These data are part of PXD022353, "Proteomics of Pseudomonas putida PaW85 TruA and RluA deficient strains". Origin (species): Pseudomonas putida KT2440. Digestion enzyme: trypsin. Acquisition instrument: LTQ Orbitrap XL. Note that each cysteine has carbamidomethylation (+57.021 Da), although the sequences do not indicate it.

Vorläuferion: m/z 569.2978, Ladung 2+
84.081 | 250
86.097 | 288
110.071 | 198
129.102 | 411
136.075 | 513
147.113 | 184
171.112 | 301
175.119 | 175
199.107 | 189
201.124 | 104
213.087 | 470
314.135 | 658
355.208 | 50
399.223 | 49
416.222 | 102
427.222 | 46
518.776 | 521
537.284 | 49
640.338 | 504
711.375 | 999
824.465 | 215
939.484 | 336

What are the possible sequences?
TPDIAGVEHAK
Estimated probability: 0.99

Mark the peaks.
{"Imm-K-NH3": 84.08, "Imm-L/I": 86.10, "Imm-H": 110.07, "y(1)-H2O": 129.10, "y(1)": 147.11, "a(2)": 171.11, "b(2)": 199.11, "y(2)-NH3": 201.12, "int PD": 213.09, "b(3)": 314.14, "y(3)": 355.21, "a(4)": 399.22, "b(4)": 427.22, "y(10) 2+": 518.78, "y(6)": 640.34, "y(7)": 711.38, "y(8)": 824.47, "y(9)": 939.48}

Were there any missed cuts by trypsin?
Zero missed sites.